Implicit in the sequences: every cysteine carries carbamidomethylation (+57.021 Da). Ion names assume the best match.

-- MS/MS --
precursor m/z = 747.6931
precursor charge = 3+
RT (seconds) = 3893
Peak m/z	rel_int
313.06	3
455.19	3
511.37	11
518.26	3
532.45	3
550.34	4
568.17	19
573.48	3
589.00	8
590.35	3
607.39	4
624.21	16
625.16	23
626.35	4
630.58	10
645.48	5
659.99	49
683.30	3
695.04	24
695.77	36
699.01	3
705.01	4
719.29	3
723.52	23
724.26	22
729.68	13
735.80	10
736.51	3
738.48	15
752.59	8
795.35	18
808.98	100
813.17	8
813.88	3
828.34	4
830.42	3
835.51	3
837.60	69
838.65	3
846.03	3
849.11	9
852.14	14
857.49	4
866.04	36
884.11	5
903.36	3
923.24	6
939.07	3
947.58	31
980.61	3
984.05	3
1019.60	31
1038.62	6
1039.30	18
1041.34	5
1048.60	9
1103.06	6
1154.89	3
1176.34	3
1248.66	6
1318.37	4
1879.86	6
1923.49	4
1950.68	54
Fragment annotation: y5 511.37, y6 568.17, y7 625.16, y8 738.48, y9 795.35, y10 852.14, y11 923.24, b9 736.51, b10 849.11, b15 1176.34, b15(2+) 589.00, b16(2+) 624.21, b17(2+) 659.99, b18(2+) 695.77, b19(2+) 723.52, b20(2+) 752.59, b21(2+) 808.98, b22(2+) 837.60, b23(2+) 866.04, b24(2+) 947.58, b25 1950.68, b26(2+) 1019.60, b9-17 719.29, b22-18(2+) 828.34, y7 isotope 626.35
Sequence: GPGQQGPGGLGGAAAAAAGGLGGYGSGQ (confidence 0.90)
Precursor error: +0.2 ppm; Explained intensity: 72%; Protein match: Major ampullate spidroin 2A variant 3 (MaSp2A3, A0A8X6QY56); Taxon: Nephila pilipes; Measured neutral mass: 2240.057 Da; Cleavage: one end was not made by the enzyme

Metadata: This sample is of Nephila pilipes origin. Recorded for this sample: material: dragline silk. Proteins were digested with trypsin. Spectra from LTQ Orbitrap. Fragments were measured at unit resolution, so match them within 0.5 m/z.